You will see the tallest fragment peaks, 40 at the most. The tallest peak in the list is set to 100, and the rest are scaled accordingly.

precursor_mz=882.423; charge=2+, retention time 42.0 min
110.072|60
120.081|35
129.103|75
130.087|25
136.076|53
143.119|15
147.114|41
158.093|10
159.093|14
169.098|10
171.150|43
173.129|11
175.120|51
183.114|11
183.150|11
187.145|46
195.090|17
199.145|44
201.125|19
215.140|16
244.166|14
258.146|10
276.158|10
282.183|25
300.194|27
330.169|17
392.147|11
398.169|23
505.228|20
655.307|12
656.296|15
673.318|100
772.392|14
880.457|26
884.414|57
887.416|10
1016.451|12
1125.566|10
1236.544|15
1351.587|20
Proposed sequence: VVTIDGYEDVPANDEK
Assignment confidence: almost certain
Also possible: none close
Calculated monoisotopic mass: 1762.8261 Da
Explained intensity: 69%
Cleavages seen: 11 of 15
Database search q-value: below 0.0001
Peak labels: y1-H2O 129.103, y1-NH3 130.087, immonium Y 136.076, y1 147.114, int. PA 169.098, a2 171.150, int. VT-CO 173.129, int. VT-H2O 183.114, int. TI-CO 187.145, b2 199.145, int. VT 201.125, int. TI 215.140, y2-H2O 258.146, y2 276.158, b3-H2O 282.183, b3 300.194, int. TID 330.169, int. PAND 398.169, y4 505.228, y6-H2O 655.307, y6-NH3 656.296, y6 673.318, y7 772.392, y8 887.416, y9 1016.451, y11 1236.544, y12 1351.587

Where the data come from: The peptides come from proteins digested with trypsin. Fragmentation method: HCD.